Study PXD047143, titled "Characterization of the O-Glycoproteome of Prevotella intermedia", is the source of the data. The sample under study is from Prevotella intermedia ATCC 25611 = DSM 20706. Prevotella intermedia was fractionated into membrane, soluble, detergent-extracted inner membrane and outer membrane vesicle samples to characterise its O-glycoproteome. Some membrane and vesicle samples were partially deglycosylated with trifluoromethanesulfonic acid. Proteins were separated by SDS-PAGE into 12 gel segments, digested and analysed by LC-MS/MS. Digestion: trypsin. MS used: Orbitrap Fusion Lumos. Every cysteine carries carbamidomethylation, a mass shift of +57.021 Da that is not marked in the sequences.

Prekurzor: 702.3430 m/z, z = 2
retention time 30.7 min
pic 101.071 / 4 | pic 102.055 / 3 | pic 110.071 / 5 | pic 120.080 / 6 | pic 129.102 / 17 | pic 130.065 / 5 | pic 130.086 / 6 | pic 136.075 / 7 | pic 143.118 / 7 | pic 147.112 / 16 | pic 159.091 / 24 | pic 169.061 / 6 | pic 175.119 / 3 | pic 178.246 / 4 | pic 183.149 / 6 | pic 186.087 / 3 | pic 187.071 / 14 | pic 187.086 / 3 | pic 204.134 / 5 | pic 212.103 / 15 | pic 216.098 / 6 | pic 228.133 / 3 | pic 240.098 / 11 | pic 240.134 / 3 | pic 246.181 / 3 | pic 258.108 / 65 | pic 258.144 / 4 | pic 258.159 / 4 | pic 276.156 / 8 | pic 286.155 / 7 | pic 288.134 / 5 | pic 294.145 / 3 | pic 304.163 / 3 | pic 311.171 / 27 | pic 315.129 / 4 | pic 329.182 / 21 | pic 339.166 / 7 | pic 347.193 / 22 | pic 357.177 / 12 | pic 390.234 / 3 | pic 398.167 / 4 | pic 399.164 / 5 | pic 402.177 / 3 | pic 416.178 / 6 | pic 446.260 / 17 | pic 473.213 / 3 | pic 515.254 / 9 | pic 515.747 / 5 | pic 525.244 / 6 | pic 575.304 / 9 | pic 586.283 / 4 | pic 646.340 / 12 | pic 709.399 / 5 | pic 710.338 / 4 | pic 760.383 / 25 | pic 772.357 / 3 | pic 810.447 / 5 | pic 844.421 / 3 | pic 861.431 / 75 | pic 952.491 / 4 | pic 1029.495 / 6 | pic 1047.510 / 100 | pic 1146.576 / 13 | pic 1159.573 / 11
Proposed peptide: EGAVWTNAEVAEK
Match confidence: very high
Bonds covered: 11 of 12
Stretches of unproven order: E1-G2
Peaks accounted for: 147.112 = y1; 276.156 = y2; 347.193 = y3; 446.260 = y4; 575.304 = y5; 646.340 = y6; 760.383 = y7; 861.431 = y8; 1047.510 = y9; 1146.576 = y10; 187.071 = b2; 258.108 = b3; 357.177 = b4; 129.102 = y1-18; 130.086 = y1-17; 258.144 = y2-18; 329.182 = y3-18; 1029.495 = y9-18; 515.254 = y9-18^2; 515.747 = y9-17^2; 169.061 = b2-18; 240.098 = b3-18; 339.166 = b4-18; 525.244 = b5-18; 102.055 = a1; 186.087 = internal NA; 216.098 = internal TN; 228.133 = internal GAV; 258.159 = internal VW-28; 286.155 = internal VW; 288.134 = internal WT; 315.129 = internal NAE; 402.177 = internal WTN; 416.178 = internal TNAE; 473.213 = internal WTNA; 159.091 = immonium W